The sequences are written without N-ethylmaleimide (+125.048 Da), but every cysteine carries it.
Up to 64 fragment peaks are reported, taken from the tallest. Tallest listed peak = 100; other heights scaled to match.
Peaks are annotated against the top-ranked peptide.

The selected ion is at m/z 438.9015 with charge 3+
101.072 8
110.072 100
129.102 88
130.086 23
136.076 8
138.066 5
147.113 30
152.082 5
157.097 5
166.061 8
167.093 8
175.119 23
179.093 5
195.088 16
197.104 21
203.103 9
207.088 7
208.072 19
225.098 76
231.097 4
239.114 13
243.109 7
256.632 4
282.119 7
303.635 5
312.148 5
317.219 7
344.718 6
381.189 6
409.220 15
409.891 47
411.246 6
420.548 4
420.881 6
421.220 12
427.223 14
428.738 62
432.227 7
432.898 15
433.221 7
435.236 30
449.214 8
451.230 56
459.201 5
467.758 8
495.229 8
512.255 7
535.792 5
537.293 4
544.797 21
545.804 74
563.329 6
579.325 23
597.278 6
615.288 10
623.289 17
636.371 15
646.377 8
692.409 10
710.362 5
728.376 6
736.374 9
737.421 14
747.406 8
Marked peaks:
- immonium H, 110.072
- internal-GV-CO, 129.102
- b2, 225.098
- y9^2, 545.804
- y3, 451.230
- y10^3, 409.891
- y1, 175.119
- y4, 579.325
- a2, 197.104
- b6, 623.289
- internal-HG, 195.088
- prec-H2O^3, 432.898
- b5-H2O^2, 239.114
- y5, 692.409
- b7, 736.374
- internal-HG-CO, 167.093
- immonium Q, 101.072
- y7^2, 467.758
- immonium Y, 136.076
- b5, 495.229
- internal-NQ, 243.109
- y3-H2O, 433.221
- b2-H2O, 207.088
- b3, 282.119
- b4, 381.189
- internal-GV, 157.097
- b6^2, 312.148
- b6-NH3^2, 303.635
- y9-NH3^2, 537.293
Call: SHGVNQLKP(+15.99)YR 75% / anything else 25%
Neutral mass: 1313.683 Da

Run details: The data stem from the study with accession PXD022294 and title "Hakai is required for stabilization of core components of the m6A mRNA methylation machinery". The origin of the sample is Drosophila melanogaster. Cleaved with trypsin. MS/MS on Q Exactive Plus, fragmentation by HCD.